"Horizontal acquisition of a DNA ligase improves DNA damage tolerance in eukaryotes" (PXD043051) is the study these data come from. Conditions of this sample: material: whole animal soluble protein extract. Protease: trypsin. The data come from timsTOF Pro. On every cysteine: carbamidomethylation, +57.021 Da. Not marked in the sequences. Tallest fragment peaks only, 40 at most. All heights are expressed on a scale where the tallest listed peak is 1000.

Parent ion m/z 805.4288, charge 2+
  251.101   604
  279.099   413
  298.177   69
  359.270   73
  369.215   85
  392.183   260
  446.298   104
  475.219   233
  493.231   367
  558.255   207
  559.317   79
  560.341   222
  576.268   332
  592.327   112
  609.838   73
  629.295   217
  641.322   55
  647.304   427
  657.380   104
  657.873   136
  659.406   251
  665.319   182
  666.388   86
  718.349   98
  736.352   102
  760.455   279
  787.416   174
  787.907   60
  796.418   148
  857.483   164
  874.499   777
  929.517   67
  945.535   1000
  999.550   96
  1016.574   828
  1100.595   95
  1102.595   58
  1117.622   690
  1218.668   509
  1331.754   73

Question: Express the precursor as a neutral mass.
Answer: It comes to 1608.843 Da, via (m/z − 1.00728) × 2.

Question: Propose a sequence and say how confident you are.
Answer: DYLTTAANTVNSLVK
Conf.: secure
Alternative assignments: nothing close

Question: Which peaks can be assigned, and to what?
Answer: 251.101 [a2]; 279.099 [b2]; 359.270 [y3]; 392.183 [b3]; 446.298 [y4]; 475.219 [b4-H2O]; 493.231 [b4]; 559.317 [y11²⁺]; 560.341 [y5]; 576.268 [b5-H2O]; 609.838 [y12²⁺]; 647.304 [b6-H2O]; 657.380 [y13-H2O²⁺]; 657.873 [y13-NH3²⁺]; 659.406 [y6]; 665.319 [b6]; 666.388 [y13²⁺]; 718.349 [b7-H2O]; 736.352 [b7]; 760.455 [y7]; 796.418 [precursor-H2O²⁺]; 857.483 [y8-NH3]; 874.499 [y8]; 945.535 [y9]; 999.550 [y10-NH3]; 1016.574 [y10]; 1100.595 [y11-NH3]; 1117.622 [y11]; 1218.668 [y12]; 1331.754 [y13]

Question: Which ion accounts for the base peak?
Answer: At m/z 945.535: y9, corresponding to the last 9 residues (ANTVNSLVK), charge 1+.